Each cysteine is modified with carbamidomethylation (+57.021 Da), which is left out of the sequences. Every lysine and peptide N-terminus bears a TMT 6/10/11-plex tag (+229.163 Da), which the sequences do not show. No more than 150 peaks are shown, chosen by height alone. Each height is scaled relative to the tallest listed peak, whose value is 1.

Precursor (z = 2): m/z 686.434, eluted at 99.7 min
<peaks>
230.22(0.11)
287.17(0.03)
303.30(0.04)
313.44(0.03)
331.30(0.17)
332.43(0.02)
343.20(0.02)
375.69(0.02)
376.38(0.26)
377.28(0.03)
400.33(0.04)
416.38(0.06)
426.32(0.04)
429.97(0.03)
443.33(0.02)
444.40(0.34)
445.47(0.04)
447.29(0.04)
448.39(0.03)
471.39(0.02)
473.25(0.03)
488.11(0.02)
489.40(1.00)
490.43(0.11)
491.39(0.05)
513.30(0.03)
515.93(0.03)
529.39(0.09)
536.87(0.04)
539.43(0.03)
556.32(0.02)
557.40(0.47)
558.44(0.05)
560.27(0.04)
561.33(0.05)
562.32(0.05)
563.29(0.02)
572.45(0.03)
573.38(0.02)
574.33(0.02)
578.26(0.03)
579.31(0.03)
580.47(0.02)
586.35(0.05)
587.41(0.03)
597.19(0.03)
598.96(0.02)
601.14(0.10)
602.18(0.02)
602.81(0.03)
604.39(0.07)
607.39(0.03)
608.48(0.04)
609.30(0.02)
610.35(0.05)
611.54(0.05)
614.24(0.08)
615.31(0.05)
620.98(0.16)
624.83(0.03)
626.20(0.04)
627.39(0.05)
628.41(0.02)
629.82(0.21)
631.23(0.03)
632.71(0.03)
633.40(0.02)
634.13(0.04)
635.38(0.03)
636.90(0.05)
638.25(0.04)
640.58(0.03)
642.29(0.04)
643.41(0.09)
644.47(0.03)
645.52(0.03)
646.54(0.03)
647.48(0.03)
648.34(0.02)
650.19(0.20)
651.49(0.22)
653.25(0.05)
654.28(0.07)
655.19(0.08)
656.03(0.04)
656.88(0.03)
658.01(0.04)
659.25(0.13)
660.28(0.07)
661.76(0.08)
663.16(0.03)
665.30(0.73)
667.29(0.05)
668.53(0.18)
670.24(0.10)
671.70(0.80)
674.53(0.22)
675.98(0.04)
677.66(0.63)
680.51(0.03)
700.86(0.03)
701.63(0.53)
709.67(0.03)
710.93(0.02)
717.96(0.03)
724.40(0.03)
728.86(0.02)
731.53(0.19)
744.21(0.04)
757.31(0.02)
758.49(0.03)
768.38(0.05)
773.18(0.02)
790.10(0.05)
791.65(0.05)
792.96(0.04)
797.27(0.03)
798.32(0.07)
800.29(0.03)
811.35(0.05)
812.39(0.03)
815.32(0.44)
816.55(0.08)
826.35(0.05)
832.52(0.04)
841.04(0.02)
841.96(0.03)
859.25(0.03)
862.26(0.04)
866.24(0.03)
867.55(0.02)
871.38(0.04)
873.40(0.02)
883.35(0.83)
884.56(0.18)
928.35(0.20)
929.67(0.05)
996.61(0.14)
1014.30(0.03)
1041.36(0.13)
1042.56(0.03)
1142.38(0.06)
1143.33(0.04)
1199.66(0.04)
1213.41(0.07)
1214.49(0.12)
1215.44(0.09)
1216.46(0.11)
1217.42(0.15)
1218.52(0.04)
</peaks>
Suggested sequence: TLINPDIK (very high)
Matched intensity: 46% | Bonds covered: 7 of 7 | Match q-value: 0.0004 | Protein match: Dual specificity protein kinase CLK1 (CLK1, P49759) | Position in protein: 315-322 | Taxon: Homo sapiens | Measured neutral mass: 1370.853 Da | Order not fixed by the main ion series: none
Fragment annotation: [(376.38, "y(1)"), (489.40, "y(2)"), (604.39, "y(3)"), (701.63, "y(4)"), (815.32, "y(5)"), (928.35, "y(6)"), (331.30, "b(1)"), (444.40, "b(2)"), (557.40, "b(3)"), (671.70, "b(4)"), (883.35, "b(6)"), (996.61, "b(7)"), (426.32, "b(2)-H2O"), (539.43, "b(3)-H2O"), (303.30, "a(1)"), (416.38, "a(2)"), (529.39, "a(3)"), (677.66, "p-H2O 2+"), (377.28, "y(1) 13C"), (445.47, "b(2) 13C"), (490.43, "y(2) 13C"), (558.44, "b(3) 13C")]

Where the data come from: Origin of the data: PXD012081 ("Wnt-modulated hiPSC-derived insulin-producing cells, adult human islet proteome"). Material from Homo sapiens was analysed. Experimental condition: run type: fraction series; material: hiPSC-derived pancreatic endocrine cells and adult pancreatic islets (mixed in TMT pool); extract: basic pH reversed-phase peptide fraction. The protease here was trypsin. Mass spectrometer: Orbitrap Fusion. Fragmentation method: CID. MS2 resolution: low (0.5 m/z tolerance).